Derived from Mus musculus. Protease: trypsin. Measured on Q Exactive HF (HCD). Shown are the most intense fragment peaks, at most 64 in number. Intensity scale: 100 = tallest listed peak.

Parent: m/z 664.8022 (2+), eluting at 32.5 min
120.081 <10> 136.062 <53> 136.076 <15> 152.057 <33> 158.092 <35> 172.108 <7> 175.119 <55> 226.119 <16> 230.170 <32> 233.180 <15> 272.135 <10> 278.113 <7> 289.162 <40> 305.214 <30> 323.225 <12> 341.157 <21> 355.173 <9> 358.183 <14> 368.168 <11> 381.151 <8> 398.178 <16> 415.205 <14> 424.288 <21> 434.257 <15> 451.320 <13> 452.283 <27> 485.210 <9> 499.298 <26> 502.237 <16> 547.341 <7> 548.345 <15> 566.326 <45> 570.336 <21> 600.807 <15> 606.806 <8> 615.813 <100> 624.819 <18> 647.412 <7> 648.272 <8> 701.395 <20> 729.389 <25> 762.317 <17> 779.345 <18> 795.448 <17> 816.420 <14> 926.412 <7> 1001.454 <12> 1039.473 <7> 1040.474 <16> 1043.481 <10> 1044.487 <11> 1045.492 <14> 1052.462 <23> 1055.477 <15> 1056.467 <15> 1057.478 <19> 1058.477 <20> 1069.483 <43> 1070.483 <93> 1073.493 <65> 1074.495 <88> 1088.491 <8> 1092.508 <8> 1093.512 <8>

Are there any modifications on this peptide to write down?
Yes, namely a TMTpro tag on the N-terminus and phosphorylation on S6.

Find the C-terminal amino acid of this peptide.
R, arginine.

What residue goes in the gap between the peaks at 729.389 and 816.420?
Between the peaks lies a gap of 87.031, matching serine (S), for which the residue mass is 87.032.

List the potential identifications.
(+304.21)-FNYSGS(+79.97)GGR (0.99)

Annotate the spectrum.
  615.813 prec-H3PO4++
  175.119 y1
  566.326 b2
  289.162 y3
  158.092 y1-NH3
  305.214 tag ion
  452.283 b1
  729.389 b3
  424.288 a1
  701.395 a3
  779.345 y8-H3PO4
  502.237 y6-H3PO4
  136.076 immonium Y
  816.420 b4
  358.183 y4-H3PO4
  415.205 y5-H3PO4
  272.135 y3-NH3
  120.081 immonium F

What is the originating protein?
Interleukin enhancer-binding factor 3 (Ilf3, Q9Z1X4), residues 809 to 817.

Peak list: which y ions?
y1 and y3.